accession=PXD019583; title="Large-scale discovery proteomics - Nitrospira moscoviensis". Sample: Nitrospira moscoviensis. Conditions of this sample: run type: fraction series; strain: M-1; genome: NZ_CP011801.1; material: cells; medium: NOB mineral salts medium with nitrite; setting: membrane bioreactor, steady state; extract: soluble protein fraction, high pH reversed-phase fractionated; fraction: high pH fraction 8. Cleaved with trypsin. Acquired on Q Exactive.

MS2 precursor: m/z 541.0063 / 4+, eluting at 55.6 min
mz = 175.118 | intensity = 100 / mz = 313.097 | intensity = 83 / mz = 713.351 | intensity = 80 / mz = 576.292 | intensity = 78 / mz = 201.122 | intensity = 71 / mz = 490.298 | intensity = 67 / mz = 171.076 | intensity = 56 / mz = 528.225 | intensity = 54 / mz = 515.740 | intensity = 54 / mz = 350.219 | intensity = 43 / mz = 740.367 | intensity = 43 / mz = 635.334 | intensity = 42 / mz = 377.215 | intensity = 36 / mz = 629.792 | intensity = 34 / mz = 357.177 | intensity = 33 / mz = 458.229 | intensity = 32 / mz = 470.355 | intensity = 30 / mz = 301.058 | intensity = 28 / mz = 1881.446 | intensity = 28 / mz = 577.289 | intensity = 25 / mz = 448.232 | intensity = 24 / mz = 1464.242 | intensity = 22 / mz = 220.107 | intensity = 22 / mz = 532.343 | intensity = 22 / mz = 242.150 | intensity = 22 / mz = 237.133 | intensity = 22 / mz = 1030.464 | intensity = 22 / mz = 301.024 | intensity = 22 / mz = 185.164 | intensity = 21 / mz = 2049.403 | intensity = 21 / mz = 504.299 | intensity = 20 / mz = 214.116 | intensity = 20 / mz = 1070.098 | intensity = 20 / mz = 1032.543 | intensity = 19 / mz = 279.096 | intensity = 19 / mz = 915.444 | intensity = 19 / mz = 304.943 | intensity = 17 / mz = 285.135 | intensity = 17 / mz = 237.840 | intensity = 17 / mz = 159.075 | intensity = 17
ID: LVHFQDYDLDTTHQIC[Carbamidomethyl]R, 99%
Chemical formula: C94H141N27O30S; Calculated monoisotopic mass: 2160.0058 Da; Intensity explained: 47%; Bond coverage: 9 of 16; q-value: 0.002; Protein: Putative Nitrite oxidoreductase, alpha subunit (NITMOv2_4538, A0A0K2GJY5); Location: 487-503; Organism: Nitrospira moscoviensis; Measured neutral mass: 2159.996 Da
Assignments:
- y1, 175.12
- y5, 713.35
- y4, 576.29
- y8++, 515.74
- b3, 350.22
- b6, 740.37
- y10++, 629.79
- y5++, 357.18
- y7++, 458.23
- y3, 448.23
- int QI, 242.15
- int VH, 237.13
- y8, 1030.46
- a2, 185.16
- int DY, 279.10
- y7, 915.44
- int HF, 285.14